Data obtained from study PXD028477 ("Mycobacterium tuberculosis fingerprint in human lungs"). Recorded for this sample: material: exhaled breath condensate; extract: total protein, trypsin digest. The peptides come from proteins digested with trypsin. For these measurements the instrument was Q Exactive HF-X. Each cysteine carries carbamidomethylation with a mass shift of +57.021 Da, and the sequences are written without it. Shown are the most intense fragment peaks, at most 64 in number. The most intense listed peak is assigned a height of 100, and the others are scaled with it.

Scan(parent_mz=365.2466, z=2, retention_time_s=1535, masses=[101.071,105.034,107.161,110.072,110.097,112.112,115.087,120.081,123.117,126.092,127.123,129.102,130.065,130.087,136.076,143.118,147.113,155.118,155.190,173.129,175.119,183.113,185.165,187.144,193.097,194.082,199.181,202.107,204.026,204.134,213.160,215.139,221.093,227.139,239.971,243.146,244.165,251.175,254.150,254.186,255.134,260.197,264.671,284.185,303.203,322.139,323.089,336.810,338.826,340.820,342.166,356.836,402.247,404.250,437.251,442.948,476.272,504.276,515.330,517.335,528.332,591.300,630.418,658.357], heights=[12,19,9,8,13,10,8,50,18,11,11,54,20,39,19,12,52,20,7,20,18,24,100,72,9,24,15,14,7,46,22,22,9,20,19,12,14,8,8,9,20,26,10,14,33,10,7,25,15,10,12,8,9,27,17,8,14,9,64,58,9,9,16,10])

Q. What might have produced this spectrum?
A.
* VIITVGK | 98%

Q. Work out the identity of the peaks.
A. [(185.165, "a2"), (517.335, "y5"), (129.102, "y1-H2O"), (147.113, "y1"), (204.134, "y2"), (130.087, "y1-NH3"), (303.203, "y3"), (404.250, "y4"), (213.160, "b2"), (630.418, "y6")]

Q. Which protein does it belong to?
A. Alcohol dehydrogenase B (adhB, P9WQC7, Mycobacterium tuberculosis), residues 258 to 264.